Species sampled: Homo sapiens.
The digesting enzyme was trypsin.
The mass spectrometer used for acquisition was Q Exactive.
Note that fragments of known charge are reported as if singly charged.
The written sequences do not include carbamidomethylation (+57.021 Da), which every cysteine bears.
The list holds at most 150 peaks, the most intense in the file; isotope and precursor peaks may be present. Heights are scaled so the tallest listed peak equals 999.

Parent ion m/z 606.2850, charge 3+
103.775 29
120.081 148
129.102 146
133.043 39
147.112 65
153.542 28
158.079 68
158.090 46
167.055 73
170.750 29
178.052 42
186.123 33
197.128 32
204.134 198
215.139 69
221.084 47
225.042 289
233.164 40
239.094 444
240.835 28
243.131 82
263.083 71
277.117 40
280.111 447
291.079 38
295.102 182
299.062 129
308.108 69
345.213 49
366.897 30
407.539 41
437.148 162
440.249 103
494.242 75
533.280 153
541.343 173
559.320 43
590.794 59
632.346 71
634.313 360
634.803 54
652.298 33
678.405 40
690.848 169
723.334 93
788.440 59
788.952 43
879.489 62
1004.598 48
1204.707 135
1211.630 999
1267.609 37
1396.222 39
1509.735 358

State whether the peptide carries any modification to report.
No, none.

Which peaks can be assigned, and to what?
imm F at 120.081 | y1-H2O at 129.102 | a1 at 133.043 | y1 at 147.112 | y2-H2O at 186.123 | y2 at 204.134 | a2 at 280.111 | b2 at 308.108 | b3 at 437.148 | y8²⁺ at 440.249 | y10²⁺ at 533.280 | y11²⁺ at 590.794 | y12²⁺ at 634.313 | y13²⁺ at 690.848 | y8 at 879.489 | y12 at 1267.609 | y14 at 1509.735

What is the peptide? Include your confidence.
1) CFEISDADTKEVFAGK (prob. 0.99)

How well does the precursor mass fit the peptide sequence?
m/z (calc) = 606.2856; error = -1.0 ppm.